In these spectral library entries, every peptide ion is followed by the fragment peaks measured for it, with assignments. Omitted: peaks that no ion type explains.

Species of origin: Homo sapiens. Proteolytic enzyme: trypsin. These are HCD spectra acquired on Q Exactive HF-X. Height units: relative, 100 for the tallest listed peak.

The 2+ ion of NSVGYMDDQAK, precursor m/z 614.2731
101.072 2 imm. Q
104.054 4 imm. M
129.103 10 y1-H2O
130.087 3 y1-NH3
136.077 15 imm. Y
147.114 8 y1
157.098 4 int VG
159.114 15 int SV-CO
174.089 49 a2
184.073 20 b2-H2O
185.057 5 b2-NH3
187.109 6 int SV
193.099 6 int GY-CO
202.084 65 b2
218.151 7 y2
221.094 4 int GY
244.095 3 int DQ
244.131 3 int SVG
273.157 3 a3
283.142 37 b3-H2O
284.123 11 b3-NH3
301.152 34 b3
320.164 3 int VGY
328.200 5 y3-H2O
329.183 10 y3-NH3
341.147 4 b4-NH3
346.211 15 y3
358.177 6 b4
359.122 4 int DDQ
362.102 4 int MDD
430.161 3 int DDQA
461.238 19 y4
490.161 4 int MDDQ
576.267 22 y5
707.308 33 y6
870.371 18 y7
927.394 100 y8
1026.465 23 y9
Confidence: 0.99

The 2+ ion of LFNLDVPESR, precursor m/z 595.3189
120.082 63 imm. F
175.120 17 y1
200.140 19 int NL-CO
201.124 50 int LD-CO
227.106 11 int PE
228.137 15 int NL
229.120 42 int LD
233.166 100 a2
261.161 53 b2
262.120 16 int FN
262.152 34 y2
375.205 28 b3
488.247 73 y4
587.317 87 y5
702.348 61 y6
815.424 32 y7
929.468 52 y8
Confidence: 0.99

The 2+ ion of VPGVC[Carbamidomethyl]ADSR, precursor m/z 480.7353
133.043 6 imm. C(cam)
169.134 9 a2
175.119 11 y1
197.129 7 b2
254.151 17 b3
262.152 59 y2
431.198 100 y8++
600.243 16 int PGVC[Carbamidomethyl]AD
608.244 32 y5
707.314 7 y6
764.334 35 y7
861.389 12 y8
Confidence: 0.99